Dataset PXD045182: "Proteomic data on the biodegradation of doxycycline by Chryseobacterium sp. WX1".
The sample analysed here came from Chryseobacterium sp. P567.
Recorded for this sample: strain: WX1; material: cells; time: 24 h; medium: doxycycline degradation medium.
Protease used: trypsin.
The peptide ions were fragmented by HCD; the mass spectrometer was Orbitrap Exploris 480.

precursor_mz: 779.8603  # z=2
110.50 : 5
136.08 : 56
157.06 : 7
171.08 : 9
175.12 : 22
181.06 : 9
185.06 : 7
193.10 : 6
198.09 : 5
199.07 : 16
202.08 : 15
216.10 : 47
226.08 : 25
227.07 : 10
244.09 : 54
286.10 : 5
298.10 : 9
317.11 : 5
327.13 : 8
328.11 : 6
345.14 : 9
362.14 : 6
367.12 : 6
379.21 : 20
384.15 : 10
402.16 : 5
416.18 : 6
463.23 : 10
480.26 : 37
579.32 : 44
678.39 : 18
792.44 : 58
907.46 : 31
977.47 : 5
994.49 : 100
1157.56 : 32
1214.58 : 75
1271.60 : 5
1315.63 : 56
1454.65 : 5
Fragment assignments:
175.12 → y1+ +R
379.21 → y3+ +GF
678.39 → y6+ +IVS
792.44 → y7+ +N
907.46 → y8+ +D
994.49 → y9+ +S
1157.56 → y10+ +Y
1214.58 → y11+ +G
1315.63 → y12+ +T
244.09 → b2+ +NE
345.14 → b3+ +T
402.16 → b4+ +G
977.47 → y9-NH3+
226.08 → b2-H2O+
227.07 → b2-NH3+
327.13 → b3-H2O+
328.11 → b3-NH3+
384.15 → b4-H2O+
216.10 → a2+
317.11 → internal SDN
136.08 → imm(Y)
Ranking:
1) NETGYSDNIVSGFR: 95%
Modified residues: none
Precursor error: +0.1 ppm
Matched intensity: 76%
Cleavages seen: 9 of 13
From protein: SusC/RagA family TonB-linked outer membrane protein (AOB46_06790, A0A0N0IX52)
Position in protein: 349-362
Observed mass: 1557.706 Da